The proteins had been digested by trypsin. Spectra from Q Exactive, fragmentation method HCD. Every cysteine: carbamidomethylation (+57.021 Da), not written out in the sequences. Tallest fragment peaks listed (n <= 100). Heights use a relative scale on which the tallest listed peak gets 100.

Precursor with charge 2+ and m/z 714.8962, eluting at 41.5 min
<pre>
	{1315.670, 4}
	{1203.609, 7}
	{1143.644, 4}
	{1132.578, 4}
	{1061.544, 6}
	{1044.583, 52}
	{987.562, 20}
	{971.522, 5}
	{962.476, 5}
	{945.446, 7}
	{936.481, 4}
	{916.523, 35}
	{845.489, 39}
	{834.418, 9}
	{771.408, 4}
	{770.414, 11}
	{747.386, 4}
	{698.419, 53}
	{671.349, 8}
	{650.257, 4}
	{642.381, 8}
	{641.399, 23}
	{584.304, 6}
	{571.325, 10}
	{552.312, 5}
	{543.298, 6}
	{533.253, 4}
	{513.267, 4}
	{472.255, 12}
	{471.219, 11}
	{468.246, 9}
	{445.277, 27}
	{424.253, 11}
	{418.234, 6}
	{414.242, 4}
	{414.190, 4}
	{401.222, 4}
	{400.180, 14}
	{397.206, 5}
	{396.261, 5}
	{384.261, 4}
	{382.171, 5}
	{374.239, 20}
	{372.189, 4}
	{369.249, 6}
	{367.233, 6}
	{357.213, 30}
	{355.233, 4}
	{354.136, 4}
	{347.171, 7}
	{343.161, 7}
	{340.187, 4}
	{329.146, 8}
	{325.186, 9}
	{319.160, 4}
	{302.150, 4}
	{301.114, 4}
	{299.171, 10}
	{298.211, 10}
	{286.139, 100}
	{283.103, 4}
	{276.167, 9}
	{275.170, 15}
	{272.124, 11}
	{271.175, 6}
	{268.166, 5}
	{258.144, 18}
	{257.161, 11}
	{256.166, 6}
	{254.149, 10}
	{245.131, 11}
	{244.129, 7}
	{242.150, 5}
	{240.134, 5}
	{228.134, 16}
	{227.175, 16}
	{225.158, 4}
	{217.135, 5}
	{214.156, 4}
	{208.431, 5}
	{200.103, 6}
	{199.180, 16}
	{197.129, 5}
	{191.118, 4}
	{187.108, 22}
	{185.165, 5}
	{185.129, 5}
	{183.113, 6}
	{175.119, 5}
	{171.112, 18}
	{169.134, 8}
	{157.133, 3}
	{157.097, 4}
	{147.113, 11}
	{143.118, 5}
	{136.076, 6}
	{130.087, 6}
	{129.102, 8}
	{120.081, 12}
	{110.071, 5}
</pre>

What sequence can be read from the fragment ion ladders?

Precursor m/z 714.8962 at 2+ works out to 1427.778 Da neutral mass.

The y series goes from the C-terminus, and its starting value is water plus a proton (19.018):
y1 147.113: +128.095 = K
y2 275.170: +128.057 = Q
y3 374.239: +99.069 = V
y4 445.277: +71.038 = A
y6 641.399: +196.122 = maybe P + V; order not shown
y7 698.419: +57.020 = G
y8 845.489: +147.070 = F
y9 916.523: +71.034 = A
y10 987.562: +71.039 = A
y11 1044.583: +57.021 = G
y12 1143.644: +99.061 = V
Going from the last y ion to the whole peptide (MH+): 285.14 = maybe E + R, or V + W; order not shown

Stepping through the b ions from the N-terminus, beginning from a proton (1.007):
b2 171.112: +170.105 = maybe A + V, or G + L/I; order not shown
b3 286.139: +115.027 = D
b? 513.267: +227.128 = maybe A + R, or L/I + N, or Q + V; order not shown
b? 584.304: +71.037 = A

What the steps support is [170.105 Da]DVGAAFG[196.122 Da]AVQK; they leave the rest open.

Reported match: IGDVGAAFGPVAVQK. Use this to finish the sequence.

IG accounts for the 170.105 gap (calc. 170.106).
PV accounts for the 196.122 gap (calc. 196.121).
The peptide's calculated mass is 1427.777 Da.

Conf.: 99%
Fragment annotation:
147.113 y1
275.170 y2
374.239 y3
445.277 y4
641.399 y6
698.419 y7
845.489 y8
916.523 y9
987.562 y10
1044.583 y11
1143.644 y12
171.112 b2
286.139 b3
513.267 b6
584.304 b7
129.102 y1-H2O
130.087 y1-NH3
257.161 y2-H2O
357.213 y3-NH3
143.118 a2
258.144 a3
157.097 VG internal
169.134 PV-CO internal
197.129 PV internal
200.103 GAA internal
228.134 VQ internal
254.149 GPV internal
268.166 PVA internal
272.124 GDV internal
299.171 AVQ internal
302.150 FGP internal
325.186 GPVA internal
329.146 GDVG internal
343.161 DVGA internal
347.171 GAAF internal
367.233 PVAV internal
120.081 immonium F